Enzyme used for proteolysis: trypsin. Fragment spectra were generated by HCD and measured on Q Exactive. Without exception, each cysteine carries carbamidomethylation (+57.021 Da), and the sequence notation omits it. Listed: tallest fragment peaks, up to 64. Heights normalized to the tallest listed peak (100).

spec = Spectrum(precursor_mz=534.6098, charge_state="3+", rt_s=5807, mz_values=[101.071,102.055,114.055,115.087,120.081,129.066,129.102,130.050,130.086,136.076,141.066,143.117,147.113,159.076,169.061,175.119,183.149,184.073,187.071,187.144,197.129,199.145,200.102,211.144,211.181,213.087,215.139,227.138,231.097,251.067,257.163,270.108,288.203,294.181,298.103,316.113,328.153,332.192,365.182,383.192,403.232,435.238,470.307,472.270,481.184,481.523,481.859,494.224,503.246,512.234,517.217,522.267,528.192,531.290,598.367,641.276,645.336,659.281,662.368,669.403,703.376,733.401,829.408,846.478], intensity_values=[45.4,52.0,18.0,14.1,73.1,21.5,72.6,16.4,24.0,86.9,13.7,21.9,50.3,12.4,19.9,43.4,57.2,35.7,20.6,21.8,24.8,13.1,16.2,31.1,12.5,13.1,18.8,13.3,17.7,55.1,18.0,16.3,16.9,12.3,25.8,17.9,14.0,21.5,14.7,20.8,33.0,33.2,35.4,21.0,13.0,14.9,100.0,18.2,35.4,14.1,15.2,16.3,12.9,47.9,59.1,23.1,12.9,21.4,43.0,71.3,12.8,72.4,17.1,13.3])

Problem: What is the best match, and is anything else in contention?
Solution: EGEITEPLAQVM[+15.9949]LR (99%)

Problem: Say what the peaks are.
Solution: 101.071 (immonium Q), 102.055 (a_1), 159.076 (a_2), 169.061 (b_2-18), 175.119 (y_1), 187.071 (b_2), 288.203 (y_2), 298.103 (b_3-18), 316.113 (b_3), 435.238 (y_3), 470.307 (y_4-64), 472.270 (y_8^2), 512.234 (b_5-18), 598.367 (y_5-64), 641.276 (b_6-18), 645.336 (y_5-17), 659.281 (b_6), 662.368 (y_5), 669.403 (y_6-64), 733.401 (y_6), 846.478 (y_7)

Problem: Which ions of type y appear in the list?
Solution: y1, y2, y3, y5, y6, y7 and y8.

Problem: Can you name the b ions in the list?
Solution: b2, b3 and b6.